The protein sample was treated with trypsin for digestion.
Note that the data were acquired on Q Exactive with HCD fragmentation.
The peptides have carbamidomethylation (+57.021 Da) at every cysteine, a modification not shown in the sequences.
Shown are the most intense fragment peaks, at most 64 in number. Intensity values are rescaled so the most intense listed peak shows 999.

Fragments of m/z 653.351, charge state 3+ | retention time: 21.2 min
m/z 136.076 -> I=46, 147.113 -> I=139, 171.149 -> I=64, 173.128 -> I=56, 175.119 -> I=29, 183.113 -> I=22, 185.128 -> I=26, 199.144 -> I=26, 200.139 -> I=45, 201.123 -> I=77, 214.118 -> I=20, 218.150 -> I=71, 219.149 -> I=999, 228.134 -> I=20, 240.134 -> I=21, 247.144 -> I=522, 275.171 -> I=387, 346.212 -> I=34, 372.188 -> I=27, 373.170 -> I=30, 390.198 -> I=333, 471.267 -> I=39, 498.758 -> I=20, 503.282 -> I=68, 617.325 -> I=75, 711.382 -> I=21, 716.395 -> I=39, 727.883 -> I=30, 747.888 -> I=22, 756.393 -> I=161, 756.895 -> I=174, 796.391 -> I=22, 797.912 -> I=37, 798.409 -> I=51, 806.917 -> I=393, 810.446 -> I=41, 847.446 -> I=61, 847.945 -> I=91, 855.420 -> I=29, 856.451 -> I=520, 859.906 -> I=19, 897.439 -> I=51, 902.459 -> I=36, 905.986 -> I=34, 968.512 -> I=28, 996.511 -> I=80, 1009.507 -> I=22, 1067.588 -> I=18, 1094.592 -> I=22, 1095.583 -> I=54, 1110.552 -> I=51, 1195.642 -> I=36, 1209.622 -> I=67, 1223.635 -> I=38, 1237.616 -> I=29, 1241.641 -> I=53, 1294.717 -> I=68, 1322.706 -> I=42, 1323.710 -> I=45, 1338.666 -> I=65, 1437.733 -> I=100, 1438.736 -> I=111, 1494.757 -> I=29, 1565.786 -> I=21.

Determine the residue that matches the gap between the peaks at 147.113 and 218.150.
It works out to 71.037, which fits alanine (A) (residue mass 71.037).

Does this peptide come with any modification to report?
Yes, the peptide has deamidation on N16.

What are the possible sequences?
FVVTGGRPLEGEVNIN(+0.98)GAK, 0.99

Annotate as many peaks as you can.
147.113 y1
218.150 y2
275.171 y3
390.198 y4
503.282 y5
617.325 y6
716.395 y7
902.459 y9
1241.641 y12
727.883 y14 2+
756.393 y15 2+
806.917 y16 2+
856.451 y17 2+
905.986 y18 2+
247.144 b2
346.212 b3
200.139 y2-H2O
201.123 y2-NH3
372.188 y4-H2O
373.170 y4-NH3
1223.635 y12-H2O
1494.757 y15-NH3
797.912 y16-H2O 2+
798.409 y16-NH3 2+
847.446 y17-H2O 2+
847.945 y17-NH3 2+
1323.710 b13-H2O
1438.736 b14-NH3
219.149 a2
171.149 int. VV-CO
199.144 int. VV
214.118 int. VN
228.134 int. NI
756.895 y15 2+ M+1

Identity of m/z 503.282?
m/z 503.282 is identified as y5, representing the last 5 residues (INGAK), charge 1+.

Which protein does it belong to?
UDP-N-acetylglucosamine 1-carboxyvinyltransferase (murA, A3DHV1, Acetivibrio thermocellus), residues 4 to 22.

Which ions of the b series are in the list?
b2 and b3.

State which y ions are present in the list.
y1, y2, y3, y4, y5, y6, y7, y9, y12, y14, y15, y16, y17 and y18.